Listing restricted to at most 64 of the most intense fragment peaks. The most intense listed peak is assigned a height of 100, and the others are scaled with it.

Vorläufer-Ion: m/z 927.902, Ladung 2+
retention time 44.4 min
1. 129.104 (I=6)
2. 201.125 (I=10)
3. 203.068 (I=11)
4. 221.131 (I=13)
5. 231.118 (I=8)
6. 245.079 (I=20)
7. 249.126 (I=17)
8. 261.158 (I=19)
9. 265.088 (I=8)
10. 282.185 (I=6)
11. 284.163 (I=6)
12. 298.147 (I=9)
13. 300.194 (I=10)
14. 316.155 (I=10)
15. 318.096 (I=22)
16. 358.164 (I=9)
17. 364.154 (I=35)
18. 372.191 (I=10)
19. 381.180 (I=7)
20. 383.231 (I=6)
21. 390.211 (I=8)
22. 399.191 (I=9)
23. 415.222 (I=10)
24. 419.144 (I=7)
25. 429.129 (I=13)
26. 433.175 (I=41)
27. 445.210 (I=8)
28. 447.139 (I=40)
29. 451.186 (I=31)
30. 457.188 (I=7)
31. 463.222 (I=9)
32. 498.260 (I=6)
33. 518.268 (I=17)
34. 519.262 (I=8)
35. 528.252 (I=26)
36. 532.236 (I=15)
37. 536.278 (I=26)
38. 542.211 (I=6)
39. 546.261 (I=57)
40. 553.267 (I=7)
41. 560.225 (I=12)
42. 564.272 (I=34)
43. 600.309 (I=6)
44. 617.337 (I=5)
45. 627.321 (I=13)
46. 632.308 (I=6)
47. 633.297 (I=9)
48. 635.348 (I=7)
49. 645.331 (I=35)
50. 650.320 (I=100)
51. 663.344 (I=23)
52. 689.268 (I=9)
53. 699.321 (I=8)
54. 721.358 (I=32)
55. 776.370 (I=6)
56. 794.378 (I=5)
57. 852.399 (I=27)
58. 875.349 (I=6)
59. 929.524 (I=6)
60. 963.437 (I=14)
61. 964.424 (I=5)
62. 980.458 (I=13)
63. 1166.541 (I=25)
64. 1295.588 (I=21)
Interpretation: SDDEIEWQMAPYENK
Estimated probability: 0.99
Chemical formula: C80H115N19O30S
Calculated mass: 1853.7778 Da
Matched intensity: 42%
Source protein: Disintegrin and metalloproteinase domain-containing protein 30 (ADAM30, Q9UKF2)
Stretches of unproven order: S1-D2, Y12-E13, N14-K15
Peak assignments: 129.10: y1-H2O | 203.07: b2 | 261.16: y2 | 318.10: b3 | 358.16: int. DEI | 372.19: y3-H2O | 419.14: a4 | 429.13: b4-H2O | 447.14: b4 | 542.21: b5-H2O | 553.27: y4 | 560.23: b5 | 632.31: y5-H2O | 633.30: y5-NH3 | 650.32: y5 | 689.27: b6 | 721.36: y6 | 852.40: y7 | 875.35: b7 | 963.44: y8-NH3 | 980.46: y8 | 1166.54: y9 | 1295.59: y10

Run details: The biological material was derived from Homo sapiens. Acquired with HCD fragmentation.